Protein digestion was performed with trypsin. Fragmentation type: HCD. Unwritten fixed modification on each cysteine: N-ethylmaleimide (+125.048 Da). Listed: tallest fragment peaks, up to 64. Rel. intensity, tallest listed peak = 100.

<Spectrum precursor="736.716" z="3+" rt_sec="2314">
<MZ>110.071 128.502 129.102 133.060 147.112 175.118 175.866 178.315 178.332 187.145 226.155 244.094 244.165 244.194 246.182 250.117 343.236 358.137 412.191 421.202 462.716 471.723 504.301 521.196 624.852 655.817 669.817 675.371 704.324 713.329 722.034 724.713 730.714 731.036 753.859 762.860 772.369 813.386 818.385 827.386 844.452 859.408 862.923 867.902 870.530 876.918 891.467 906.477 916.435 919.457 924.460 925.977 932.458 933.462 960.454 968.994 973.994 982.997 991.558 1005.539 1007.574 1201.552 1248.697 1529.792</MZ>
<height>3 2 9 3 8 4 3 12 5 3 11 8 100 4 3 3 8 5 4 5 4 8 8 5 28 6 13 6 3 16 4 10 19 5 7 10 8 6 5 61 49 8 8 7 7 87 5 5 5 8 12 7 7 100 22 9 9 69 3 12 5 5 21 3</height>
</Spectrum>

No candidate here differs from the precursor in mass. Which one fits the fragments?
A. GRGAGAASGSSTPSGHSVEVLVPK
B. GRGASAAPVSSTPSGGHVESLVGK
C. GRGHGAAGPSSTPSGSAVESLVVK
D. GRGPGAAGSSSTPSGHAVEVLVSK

The peptide is GRGAGAASGSSTPSGHSVEVLVPK (A). Ion matches (b and y): 20 for A, 1 for B, 3 for C and 1 for D.

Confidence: 0.99
Peak identities:
y1: 147.11
y2: 244.17
y3: 343.24
y8: 870.53
y9: 1007.57
y9 2+: 504.30
y12: 1248.70
y12 2+: 624.85
y13 2+: 675.37
b10: 772.37
b11: 859.41
b12: 960.45
b15: 1201.55
b16 2+: 669.82
b17 2+: 713.33
b18 2+: 762.86
b19 2+: 827.39
b20 2+: 876.92
b21 2+: 933.46
b22 2+: 983.00
y1-H2O: 129.10
y2-H2O: 226.16
b11-H2O 2+: 421.20
b12-H2O 2+: 471.72
b17-H2O 2+: 704.32
b18-H2O 2+: 753.86
b19-H2O 2+: 818.39
b20-H2O 2+: 867.90
b21-H2O 2+: 924.46
b22-H2O 2+: 973.99
a12: 932.46
p-H2O 3+: 730.71
p-NH3 3+: 731.04
imm(H): 110.07